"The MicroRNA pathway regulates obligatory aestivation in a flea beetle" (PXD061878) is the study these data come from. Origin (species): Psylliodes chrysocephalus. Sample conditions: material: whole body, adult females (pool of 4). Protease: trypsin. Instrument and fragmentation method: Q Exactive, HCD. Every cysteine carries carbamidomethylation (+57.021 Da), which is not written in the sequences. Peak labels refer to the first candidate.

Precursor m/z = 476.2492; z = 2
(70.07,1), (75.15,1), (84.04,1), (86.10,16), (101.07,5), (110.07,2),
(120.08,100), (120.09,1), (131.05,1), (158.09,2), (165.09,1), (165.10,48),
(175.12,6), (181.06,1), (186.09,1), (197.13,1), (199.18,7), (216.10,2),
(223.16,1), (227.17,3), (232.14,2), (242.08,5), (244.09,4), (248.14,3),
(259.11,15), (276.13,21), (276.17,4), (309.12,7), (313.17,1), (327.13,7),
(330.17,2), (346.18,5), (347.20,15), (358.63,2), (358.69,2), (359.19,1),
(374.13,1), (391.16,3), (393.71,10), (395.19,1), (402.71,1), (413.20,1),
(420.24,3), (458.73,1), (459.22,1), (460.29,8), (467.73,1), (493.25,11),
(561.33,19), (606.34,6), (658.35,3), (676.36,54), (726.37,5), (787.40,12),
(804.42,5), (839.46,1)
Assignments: y1+ 175.12, y2+ 276.17, y3+ 347.20, y4+ 460.29, y5+ 561.33, y6+ 676.36, y7+ 804.42, y7++ 402.71, b2+ 276.13, b3+ 391.16, y1-NH3+ 158.09, y3-NH3+ 330.17, y6-H2O+ 658.35, y7-NH3+ 787.40, y7-H2O++ 393.71, b2-NH3+ 259.11, b3-NH3+ 374.13, a2+ 248.14, precursor-NH3++ 467.73, internal QD-CO 216.10, internal QD 244.09, immonium Q-NH3 84.04, immonium L/I 86.10, immonium Q 101.07, immonium F 120.08
Interpretation: FQDTIATR 99%
Modified residues: none; Molecular formula: C41H66N12O14; Precursor mass error: +1.8 ppm; Intensity explained: 70%; Bonds covered: 7 of 7; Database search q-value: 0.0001; Protein: NADH dehydrogenase [ubiquinone] 1 alpha subcomplex subunit 7 (PSYICH_LOCUS5800, A0A9P0CS29); Position in protein: 34-41; Taxon: Psylliodes chrysocephalus; Residues whose order the peaks leave open: none